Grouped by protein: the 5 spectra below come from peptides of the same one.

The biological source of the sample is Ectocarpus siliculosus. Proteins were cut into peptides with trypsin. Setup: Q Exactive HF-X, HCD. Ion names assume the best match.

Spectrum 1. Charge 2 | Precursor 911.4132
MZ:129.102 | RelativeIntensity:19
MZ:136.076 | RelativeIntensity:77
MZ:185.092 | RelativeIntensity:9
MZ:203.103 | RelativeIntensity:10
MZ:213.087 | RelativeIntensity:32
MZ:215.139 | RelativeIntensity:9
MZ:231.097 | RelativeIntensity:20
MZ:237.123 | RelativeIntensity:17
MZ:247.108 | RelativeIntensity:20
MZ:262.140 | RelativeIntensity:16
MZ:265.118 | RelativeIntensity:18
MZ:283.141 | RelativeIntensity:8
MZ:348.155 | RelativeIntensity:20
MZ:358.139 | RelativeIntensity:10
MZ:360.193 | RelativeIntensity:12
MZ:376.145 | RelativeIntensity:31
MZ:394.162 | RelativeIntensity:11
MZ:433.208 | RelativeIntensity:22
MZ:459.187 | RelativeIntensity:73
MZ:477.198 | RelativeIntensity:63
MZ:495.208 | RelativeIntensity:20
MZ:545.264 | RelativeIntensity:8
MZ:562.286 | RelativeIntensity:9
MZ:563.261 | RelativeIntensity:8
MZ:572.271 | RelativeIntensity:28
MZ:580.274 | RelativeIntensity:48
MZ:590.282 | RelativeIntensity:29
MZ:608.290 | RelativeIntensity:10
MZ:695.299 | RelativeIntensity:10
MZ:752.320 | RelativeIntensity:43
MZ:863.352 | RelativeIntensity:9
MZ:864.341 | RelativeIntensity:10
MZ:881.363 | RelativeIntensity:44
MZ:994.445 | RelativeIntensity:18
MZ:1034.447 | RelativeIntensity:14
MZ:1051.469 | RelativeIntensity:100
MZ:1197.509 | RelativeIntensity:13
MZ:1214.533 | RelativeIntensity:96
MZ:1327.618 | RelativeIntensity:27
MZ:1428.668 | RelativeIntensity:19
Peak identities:
136.076 → imm Y
203.103 → a2
213.087 → b2-H2O
215.139 → internal TL
231.097 → b2
237.123 → internal TY-CO
247.108 → internal TY-H2O
262.140 → y2
265.118 → internal TY
394.162 → b3
433.208 → y4
477.198 → b4-H2O
495.208 → b4
580.274 → y5
590.282 → b5-H2O
608.290 → b5
695.299 → y6
752.320 → y7
863.352 → y8-H2O
864.341 → y8-NH3
881.363 → y8
994.445 → y9
1034.447 → y10-NH3
1051.469 → y10
1197.509 → y11-NH3
1214.533 → y11
1327.618 → y12
1428.668 → y13
Best candidate: ETYTLYGIEGDFGNKD (confidence 99%)

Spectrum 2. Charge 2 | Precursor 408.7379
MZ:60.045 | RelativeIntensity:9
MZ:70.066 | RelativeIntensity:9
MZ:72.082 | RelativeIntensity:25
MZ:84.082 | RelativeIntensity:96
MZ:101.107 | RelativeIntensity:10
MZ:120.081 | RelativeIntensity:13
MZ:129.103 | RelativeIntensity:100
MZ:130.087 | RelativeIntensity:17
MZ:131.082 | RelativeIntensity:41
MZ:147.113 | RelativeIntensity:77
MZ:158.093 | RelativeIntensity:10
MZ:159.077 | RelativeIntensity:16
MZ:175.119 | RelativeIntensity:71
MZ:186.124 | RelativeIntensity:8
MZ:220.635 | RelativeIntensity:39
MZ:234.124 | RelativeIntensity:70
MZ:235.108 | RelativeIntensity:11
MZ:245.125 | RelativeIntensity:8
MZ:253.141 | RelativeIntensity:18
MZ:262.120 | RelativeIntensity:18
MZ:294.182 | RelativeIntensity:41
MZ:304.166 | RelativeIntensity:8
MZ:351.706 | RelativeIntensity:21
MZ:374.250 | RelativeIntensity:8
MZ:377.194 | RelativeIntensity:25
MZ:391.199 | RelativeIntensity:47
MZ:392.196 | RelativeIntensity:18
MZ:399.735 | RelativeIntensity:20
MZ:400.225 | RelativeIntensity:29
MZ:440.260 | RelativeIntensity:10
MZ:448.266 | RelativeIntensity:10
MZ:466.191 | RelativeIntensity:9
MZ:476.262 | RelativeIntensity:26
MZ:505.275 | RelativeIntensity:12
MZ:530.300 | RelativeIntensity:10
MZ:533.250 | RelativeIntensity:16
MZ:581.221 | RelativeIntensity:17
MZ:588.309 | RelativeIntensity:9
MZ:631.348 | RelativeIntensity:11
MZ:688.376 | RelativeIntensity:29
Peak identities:
84.082 → imm K-NH3
101.107 → a1
158.093 → y1-NH3
175.119 → y1
186.124 → b2
399.735 → prec-H2O^2
400.225 → prec-NH3^2
530.300 → y5
631.348 → y6
688.376 → y7
Best candidate: KGTGLANR (confidence 98%)

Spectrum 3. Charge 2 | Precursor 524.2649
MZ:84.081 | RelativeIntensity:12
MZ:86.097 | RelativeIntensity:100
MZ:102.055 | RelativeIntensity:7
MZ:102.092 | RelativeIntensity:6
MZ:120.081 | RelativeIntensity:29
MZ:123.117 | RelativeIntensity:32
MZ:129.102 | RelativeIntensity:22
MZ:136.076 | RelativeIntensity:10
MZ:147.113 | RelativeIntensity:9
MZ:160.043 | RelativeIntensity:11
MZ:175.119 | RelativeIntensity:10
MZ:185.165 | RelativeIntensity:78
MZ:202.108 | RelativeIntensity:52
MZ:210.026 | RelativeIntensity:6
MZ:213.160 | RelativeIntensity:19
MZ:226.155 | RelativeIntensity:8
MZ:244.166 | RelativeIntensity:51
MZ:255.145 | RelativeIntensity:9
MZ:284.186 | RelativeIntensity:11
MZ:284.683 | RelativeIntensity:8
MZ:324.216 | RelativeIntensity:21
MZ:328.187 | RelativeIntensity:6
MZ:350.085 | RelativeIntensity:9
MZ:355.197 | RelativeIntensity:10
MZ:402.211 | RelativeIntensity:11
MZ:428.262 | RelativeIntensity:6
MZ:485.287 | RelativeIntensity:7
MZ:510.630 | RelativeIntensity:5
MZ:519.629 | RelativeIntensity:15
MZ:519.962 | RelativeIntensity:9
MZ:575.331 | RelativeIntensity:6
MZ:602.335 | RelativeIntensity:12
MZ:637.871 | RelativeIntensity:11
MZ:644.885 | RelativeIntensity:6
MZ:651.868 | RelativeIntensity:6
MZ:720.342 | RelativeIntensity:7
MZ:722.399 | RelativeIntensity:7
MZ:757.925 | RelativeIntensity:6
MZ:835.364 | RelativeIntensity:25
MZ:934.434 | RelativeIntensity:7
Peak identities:
84.081 → imm K-NH3
86.097 → imm L/I
102.055 → imm E
129.102 → y1-H2O
147.113 → y1
185.165 → a2
213.160 → b2
226.155 → y2-H2O
244.166 → y2
328.187 → b3
350.085 → internal DMC
355.197 → y3-H2O
720.342 → y6
835.364 → y7
934.434 → y8
Best candidate: IVDMCIEPK (confidence 99%)

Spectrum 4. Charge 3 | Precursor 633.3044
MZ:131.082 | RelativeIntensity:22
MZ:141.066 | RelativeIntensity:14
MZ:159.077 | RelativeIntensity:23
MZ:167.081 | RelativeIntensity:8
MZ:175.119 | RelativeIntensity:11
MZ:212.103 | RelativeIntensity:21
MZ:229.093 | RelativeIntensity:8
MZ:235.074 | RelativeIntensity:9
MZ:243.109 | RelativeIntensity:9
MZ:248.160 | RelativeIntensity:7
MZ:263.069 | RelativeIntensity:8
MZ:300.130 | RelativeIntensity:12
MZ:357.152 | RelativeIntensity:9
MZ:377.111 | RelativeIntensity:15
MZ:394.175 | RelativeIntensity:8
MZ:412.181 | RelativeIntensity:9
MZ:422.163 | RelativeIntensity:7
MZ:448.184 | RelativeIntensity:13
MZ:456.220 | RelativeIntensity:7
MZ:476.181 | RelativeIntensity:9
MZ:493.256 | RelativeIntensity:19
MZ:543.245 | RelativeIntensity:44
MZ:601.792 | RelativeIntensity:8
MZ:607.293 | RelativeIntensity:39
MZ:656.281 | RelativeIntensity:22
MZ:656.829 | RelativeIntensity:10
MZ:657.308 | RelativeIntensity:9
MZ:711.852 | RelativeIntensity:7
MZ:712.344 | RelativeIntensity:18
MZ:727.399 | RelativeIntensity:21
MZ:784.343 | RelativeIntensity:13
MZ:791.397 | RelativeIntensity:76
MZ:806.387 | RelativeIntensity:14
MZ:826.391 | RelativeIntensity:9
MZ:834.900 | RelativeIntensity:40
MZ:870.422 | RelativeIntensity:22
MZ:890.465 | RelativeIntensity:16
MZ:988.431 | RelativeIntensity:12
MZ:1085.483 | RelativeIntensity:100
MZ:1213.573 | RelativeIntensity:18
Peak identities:
131.082 → a2
141.066 → b2-H2O
159.077 → b2
175.119 → y1
212.103 → b3-H2O
229.093 → internal GGN
243.109 → internal NQ
300.130 → internal GNQ
357.152 → internal GGNQ
493.256 → y5
543.245 → y10^2
607.293 → y11^2
656.281 → y6
656.829 → y12^2
712.344 → y13-NH3^2
784.343 → y7
806.387 → y15^2
826.391 → y16-NH3^2
834.900 → y16^2
870.422 → y17^2
988.431 → y9
1085.483 → y10
1213.573 → y11
Best candidate: ASAGGNQVKPGFQM[Dioxidation]GGGFR (confidence 90%)

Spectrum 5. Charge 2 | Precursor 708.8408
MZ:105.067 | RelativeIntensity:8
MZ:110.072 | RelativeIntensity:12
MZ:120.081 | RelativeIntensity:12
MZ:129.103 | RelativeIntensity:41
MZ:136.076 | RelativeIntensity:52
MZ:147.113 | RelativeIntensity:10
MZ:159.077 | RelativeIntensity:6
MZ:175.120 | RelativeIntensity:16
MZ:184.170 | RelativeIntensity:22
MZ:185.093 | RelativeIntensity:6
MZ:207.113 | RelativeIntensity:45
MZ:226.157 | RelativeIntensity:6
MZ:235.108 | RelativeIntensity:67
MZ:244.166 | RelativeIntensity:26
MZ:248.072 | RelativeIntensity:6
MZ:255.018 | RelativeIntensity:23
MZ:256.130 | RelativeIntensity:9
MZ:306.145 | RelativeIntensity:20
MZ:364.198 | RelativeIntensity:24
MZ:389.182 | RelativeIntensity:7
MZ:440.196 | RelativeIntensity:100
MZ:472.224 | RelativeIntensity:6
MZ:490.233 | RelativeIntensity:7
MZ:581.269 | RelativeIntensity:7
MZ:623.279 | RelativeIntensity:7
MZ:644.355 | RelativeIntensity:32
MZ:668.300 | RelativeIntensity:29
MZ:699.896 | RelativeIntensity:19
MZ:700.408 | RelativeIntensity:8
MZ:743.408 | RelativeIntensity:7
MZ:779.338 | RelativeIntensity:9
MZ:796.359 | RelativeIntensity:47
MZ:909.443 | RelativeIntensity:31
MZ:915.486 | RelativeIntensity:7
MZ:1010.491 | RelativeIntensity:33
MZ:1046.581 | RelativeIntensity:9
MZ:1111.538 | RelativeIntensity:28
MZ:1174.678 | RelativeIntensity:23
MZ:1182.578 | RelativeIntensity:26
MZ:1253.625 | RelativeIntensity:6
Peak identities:
136.076 → imm Y
175.120 → y1
207.113 → a2
235.108 → b2
306.145 → b3
389.182 → b4-H2O
490.233 → b5-H2O
581.269 → y4
668.300 → y5
779.338 → y6-NH3
796.359 → y6
909.443 → y7
1010.491 → y8
1111.538 → y9
1182.578 → y10
Best candidate: YAATTIQSNYER (confidence 99%)

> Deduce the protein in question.
Manganese stabilising protein (PsbO, D8LG03).

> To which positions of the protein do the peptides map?
KGTGLANR (92-99), IVDMCIEPK (117-125), ETYTLYGIEGDFGNKD (152-167), YAATTIQSNYER (180-191), ASAGGNQVKPGFQMGGGFR (205-223).

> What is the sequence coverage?
64 of 325 residues, which is 20%.